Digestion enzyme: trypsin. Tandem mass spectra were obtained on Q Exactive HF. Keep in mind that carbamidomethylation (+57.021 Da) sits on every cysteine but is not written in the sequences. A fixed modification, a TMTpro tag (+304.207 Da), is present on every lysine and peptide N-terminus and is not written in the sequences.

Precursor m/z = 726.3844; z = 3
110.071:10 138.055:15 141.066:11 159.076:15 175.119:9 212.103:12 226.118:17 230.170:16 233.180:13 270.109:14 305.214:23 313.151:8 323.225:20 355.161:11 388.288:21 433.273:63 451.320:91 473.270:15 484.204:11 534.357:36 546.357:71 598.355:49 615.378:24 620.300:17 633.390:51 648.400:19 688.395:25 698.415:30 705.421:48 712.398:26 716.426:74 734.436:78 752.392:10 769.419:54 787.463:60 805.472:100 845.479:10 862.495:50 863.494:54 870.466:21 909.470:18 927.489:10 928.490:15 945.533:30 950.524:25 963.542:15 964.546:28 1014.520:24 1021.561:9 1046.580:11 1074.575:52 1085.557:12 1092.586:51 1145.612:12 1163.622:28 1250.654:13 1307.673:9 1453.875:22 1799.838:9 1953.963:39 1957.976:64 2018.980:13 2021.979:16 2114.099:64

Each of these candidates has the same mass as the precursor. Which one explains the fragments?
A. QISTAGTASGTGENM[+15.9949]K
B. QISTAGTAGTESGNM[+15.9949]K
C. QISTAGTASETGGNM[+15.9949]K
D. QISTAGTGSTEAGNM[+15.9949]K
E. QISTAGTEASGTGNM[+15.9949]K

E. Matching b and y ions: 10 for A, 11 for B, 13 for C, 11 for D and 19 for E.

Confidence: 99%
Ion assignments:
| m/z | ion |
|---|---|
| 141.07 | int(GT-H2O) |
| 159.08 | int(GT) |
| 305.21 | intact tag |
| 433.27 | b1 |
| 451.32 | y1 |
| 534.36 | y2-CH4SO |
| 546.36 | b2 |
| 598.36 | y2 |
| 615.38 | b3-H2O |
| 633.39 | b3 |
| 648.40 | y3-CH4SO |
| 705.42 | y4-CH4SO |
| 712.40 | y3 |
| 716.43 | b4-H2O |
| 734.44 | b4 |
| 752.39 | y4-NH3 |
| 769.42 | y4 |
| 787.46 | b5-H2O |
| 805.47 | b5 |
| 862.50 | b6 |
| 863.49 | y6-CH4SO |
| 870.47 | y5 |
| 909.47 | y6-H2O |
| 927.49 | y6 |
| 945.53 | b7-H2O |
| 950.52 | y7-CH4SO |
| 963.54 | b7 |
| 1014.52 | y7 |
| 1021.56 | y8-CH4SO |
| 1074.58 | b8-H2O |
| 1085.56 | y8 |
| 1092.59 | b8 |
| 1145.61 | b9-H2O |
| 1163.62 | b9 |
| 1250.65 | b10 |
| 1307.67 | b11 |